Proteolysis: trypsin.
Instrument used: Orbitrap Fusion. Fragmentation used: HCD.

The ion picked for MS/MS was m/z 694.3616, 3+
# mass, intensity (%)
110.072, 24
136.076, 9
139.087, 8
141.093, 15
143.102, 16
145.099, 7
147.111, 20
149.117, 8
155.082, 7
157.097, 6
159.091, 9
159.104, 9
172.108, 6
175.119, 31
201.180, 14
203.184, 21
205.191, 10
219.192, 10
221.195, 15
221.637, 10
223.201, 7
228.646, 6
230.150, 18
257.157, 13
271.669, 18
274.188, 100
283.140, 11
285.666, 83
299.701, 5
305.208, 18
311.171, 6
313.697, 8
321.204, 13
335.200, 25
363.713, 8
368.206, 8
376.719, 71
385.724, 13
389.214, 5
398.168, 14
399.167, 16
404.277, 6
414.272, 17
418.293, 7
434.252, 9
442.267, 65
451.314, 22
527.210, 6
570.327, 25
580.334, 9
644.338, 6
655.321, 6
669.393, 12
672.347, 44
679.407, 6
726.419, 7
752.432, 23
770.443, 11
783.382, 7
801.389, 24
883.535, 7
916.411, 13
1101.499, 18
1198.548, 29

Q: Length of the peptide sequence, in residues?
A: The peptide is 15 residues long.

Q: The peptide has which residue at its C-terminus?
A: Arginine (R)

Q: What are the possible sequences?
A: (itraq8)-HQVTLPGQDEPWDVR
Est. probability: 0.99

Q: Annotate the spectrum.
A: 110.072 = imm. H, 155.082 = internal PG, 159.091 = imm. W, 175.119 = y1, 221.637 = b1^2+, 257.157 = y2-NH3, 274.188 = y2, 283.140 = internal PGQ, 285.666 = b2^2+, 335.200 = b3^2+, 376.719 = b4-H2O^2+, 385.724 = b4^2+, 389.214 = y3, 398.168 = internal PGQD, 399.167 = internal PWD, 414.272 = a1, 442.267 = b1, 527.210 = internal PGQDE, 570.327 = b2, 655.321 = y5-NH3, 669.393 = b3, 672.347 = y5, 752.432 = b4-H2O, 770.443 = b4, 783.382 = y6-H2O, 801.389 = y6, 883.535 = b5, 916.411 = y7, 1101.499 = y9, 1198.548 = y10

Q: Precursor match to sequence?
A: m/z (calc) = 694.3621; error = -0.7 ppm.

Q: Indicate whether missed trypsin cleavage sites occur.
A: Zero missed sites.

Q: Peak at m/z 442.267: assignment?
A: m/z 442.267, ion b1, the first residue (H), charge 1+.

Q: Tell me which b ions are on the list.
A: b1, b2, b3, b4 and b5.